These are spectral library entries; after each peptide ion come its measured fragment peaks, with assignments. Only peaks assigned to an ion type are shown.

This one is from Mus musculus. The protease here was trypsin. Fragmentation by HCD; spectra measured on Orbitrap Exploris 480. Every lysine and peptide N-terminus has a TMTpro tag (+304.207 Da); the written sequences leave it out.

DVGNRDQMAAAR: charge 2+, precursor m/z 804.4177
112.087 / 7 "imm. R-NH3"
158.093 / 7 "y(1)-NH3"
175.119 / 47 "y(1)"
229.130 / 5 "y(2)-NH3"
388.231 / 5 "y(4)"
420.241 / 20 "b(1)"
519.272 / 5 "y(5)"
519.310 / 5 "b(2)"
586.286 / 6 "y(11)-NH3^2"
594.800 / 100 "y(11)^2"
630.303 / 6 "y(6)-NH3"
646.324 / 6 "b(9)^2"
647.331 / 51 "y(6)"
681.843 / 7 "b(10)^2"
717.363 / 5 "b(11)^2"
745.331 / 6 "y(7)-NH3"
762.358 / 15 "y(7)"
795.412 / 22 "p-H2O^2"
795.905 / 75 "p-NH3^2"
944.479 / 8 "b(6)-NH3"
961.505 / 21 "b(6)"
1171.565 / 18 "y(11)-NH3"
1188.592 / 8 "y(11)"
1405.728 / 13 "a(11)"
1433.719 / 7 "b(11)"
Confidence: 0.99

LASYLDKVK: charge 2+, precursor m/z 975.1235
305.214 / 61 "whole tag"
390.303 / 45 "a(1)"
418.299 / 100 "b(1)"
451.321 / 94 "y(1)"
489.337 / 58 "b(2)"
550.391 / 35 "y(2)"
576.370 / 42 "b(3)"
700.428 / 20 "b(7)^2"
711.438 / 20 "a(4)"
721.423 / 17 "b(4)-H2O"
739.434 / 40 "b(4)"
852.518 / 35 "b(5)"
966.116 / 16 "p-H2O^2"
967.546 / 91 "b(6)"
982.695 / 94 "y(3)"
1097.722 / 44 "y(4)"
1210.806 / 25 "y(5)"
1373.874 / 17 "y(6)"
1399.849 / 41 "b(7)"
1460.903 / 25 "y(7)"
1498.918 / 34 "b(8)"
1531.939 / 32 "y(8)"
Confidence: 0.99

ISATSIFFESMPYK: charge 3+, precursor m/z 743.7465
104.053 / 6 "imm. M"
120.081 / 100 "imm. F"
136.076 / 5 "imm. Y"
249.123 / 5 "internal FE-CO"
267.149 / 18 "internal FF-CO"
277.118 / 10 "internal FE"
295.144 / 10 "internal FF"
305.214 / 11 "whole tag"
356.222 / 11 "y(3)^2"
390.303 / 4 "a(1)"
418.299 / 17 "b(1)"
451.320 / 47 "y(1)"
505.331 / 8 "b(2)"
576.369 / 14 "b(3)"
614.384 / 27 "y(2)"
659.407 / 6 "b(4)-H2O"
677.417 / 17 "b(4)"
711.438 / 89 "y(3)"
746.439 / 54 "b(5)-H2O"
764.449 / 58 "b(5)"
842.478 / 4 "y(4)"
849.539 / 10 "a(6)"
859.524 / 29 "b(6)-H2O"
877.534 / 41 "b(6)"
929.512 / 4 "y(5)"
996.608 / 4 "a(7)"
1024.602 / 26 "b(7)"
Confidence: 0.99